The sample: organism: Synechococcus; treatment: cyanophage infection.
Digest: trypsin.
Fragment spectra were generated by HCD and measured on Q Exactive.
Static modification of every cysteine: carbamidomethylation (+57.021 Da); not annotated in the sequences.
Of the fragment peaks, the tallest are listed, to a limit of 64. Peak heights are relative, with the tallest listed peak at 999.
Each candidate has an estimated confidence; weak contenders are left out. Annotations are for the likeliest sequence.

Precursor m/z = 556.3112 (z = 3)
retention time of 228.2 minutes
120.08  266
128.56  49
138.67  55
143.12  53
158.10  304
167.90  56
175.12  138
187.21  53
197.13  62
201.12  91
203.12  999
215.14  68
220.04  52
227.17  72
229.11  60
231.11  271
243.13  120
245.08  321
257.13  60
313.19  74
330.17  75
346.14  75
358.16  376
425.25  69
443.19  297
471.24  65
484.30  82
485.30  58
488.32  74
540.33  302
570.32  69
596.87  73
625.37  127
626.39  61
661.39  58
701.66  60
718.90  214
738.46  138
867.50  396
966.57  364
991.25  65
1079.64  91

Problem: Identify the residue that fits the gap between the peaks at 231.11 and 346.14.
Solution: Measured gap 115.03 versus residue mass 115.03: a match to aspartate (D).

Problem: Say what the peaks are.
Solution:
| m/z | ion |
|---|---|
| 175.12 | y1 |
| 488.32 | y4 |
| 625.37 | y5 |
| 313.19 | y5^2 |
| 738.46 | y6 |
| 867.50 | y7 |
| 966.57 | y8 |
| 1079.64 | y9 |
| 540.33 | y9^2 |
| 596.87 | y10^2 |
| 661.39 | y11^2 |
| 718.90 | y12^2 |
| 231.11 | b2 |
| 346.14 | b3 |
| 425.25 | y7-H2O^2 |
| 203.12 | a2 |
| 201.12 | internal LS |
| 215.14 | internal EL-CO |
| 227.17 | internal LL |
| 229.11 | internal VE |
| 243.13 | internal EL |
| 245.08 | internal DE |
| 358.16 | internal DEL |
| 471.24 | internal DELL |

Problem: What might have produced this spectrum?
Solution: MVDELLVELHLLSR
Est. probability: 0.99
Alternative assignments: none in contention